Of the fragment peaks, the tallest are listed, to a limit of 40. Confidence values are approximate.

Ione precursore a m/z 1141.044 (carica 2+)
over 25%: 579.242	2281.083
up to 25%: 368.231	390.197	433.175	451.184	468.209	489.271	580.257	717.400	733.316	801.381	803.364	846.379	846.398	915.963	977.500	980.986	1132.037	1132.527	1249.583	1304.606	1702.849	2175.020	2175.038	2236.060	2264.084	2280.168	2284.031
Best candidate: (+57.02)-YTEQPGIWNGTPYEVVQDK [0.35]
Annotation:
390.197,y3
489.271,y4
977.500,y8
1249.583,y11
1702.849,y15
915.963,y16^2
451.184,b3
579.242,b4
733.316,b6
846.398,b7
1304.606,b11
433.175,b3-H2O
1132.037,precursor-H2O^2
1132.527,precursor-NH3^2
2281.083,precursor

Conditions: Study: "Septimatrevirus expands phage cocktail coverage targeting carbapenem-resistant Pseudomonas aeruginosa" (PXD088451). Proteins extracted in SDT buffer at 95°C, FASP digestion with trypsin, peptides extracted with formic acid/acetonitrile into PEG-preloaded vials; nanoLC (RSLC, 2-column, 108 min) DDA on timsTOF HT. The digest was prepared with trypsin. Mass spectrometer used: timsTOF HT.